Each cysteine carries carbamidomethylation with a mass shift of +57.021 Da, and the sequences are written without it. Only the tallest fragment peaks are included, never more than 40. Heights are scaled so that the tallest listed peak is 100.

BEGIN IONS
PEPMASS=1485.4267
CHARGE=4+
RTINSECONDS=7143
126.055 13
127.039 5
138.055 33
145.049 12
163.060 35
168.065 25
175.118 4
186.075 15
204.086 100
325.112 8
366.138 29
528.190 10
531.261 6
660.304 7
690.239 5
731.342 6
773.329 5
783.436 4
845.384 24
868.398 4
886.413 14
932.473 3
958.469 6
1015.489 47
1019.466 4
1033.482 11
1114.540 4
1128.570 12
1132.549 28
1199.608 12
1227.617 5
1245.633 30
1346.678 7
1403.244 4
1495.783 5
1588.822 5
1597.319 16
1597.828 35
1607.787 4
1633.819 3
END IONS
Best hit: no peptide assigned
Measured neutral mass: 5937.678 Da

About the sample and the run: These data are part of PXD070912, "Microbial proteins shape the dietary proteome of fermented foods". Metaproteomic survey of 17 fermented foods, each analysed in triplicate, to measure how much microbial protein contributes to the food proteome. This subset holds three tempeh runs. Conditions of this sample: material: tempeh; extract: SDS lysate, S-Trap tryptic peptides. enzyme=trypsin. Instrument = Orbitrap Exploris 480; fragmentation = HCD.